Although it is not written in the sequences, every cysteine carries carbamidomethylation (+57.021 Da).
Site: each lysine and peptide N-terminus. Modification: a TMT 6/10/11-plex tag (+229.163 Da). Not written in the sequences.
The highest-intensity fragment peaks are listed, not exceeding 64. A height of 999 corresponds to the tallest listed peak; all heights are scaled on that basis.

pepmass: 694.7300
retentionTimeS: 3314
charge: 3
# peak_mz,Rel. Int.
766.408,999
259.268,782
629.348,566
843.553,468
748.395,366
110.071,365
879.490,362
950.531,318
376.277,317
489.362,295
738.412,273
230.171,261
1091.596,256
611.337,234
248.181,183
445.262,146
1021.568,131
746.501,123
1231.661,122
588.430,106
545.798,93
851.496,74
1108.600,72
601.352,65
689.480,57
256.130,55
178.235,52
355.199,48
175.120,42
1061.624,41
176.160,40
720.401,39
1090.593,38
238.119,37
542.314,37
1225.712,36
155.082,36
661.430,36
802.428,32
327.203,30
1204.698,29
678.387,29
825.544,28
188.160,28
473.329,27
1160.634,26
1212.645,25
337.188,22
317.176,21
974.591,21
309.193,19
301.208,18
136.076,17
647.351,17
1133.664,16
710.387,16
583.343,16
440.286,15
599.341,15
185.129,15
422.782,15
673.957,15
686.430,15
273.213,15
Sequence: TNPSHIAASMPGTVIK, very strong, 99%
Chemical formula: C86[13C]8H158N22[15N]2O26S; Theoretical neutral mass: 2081.1709 Da; Error: -1.3 ppm; Cleavages seen: 14 of 15; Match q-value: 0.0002
What each peak is:
y1: 376.277
y2: 489.362
y3: 588.430
y4: 689.480
y5: 746.501
y6: 843.553
y7: 974.591
y8: 1061.624
b2: 445.262
b3: 542.314
b4: 629.348
b5: 766.408
b6: 879.490
b7: 950.531
b8: 1021.568
b9: 1108.600
y6-H2O: 825.544
b4-H2O: 611.337
b5-H2O: 748.395
b9-H2O: 1090.593
b9-H2O++: 545.798
a4: 601.352
a5: 738.412
a6: 851.496
int. PG: 155.082
int. IA: 185.129
int. PGT-H2O: 238.119
int. PGT: 256.130
int. PGTV: 355.199
H immonium: 110.071
intact tag: 230.171

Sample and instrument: Species: Bacillus subtilis PY79. Sample details: strain: PY79; material: mature spores; extract: high pH reversed-phase peptide fraction; fraction: 7. Protease used: trypsin. The peptides were measured on Orbitrap Fusion.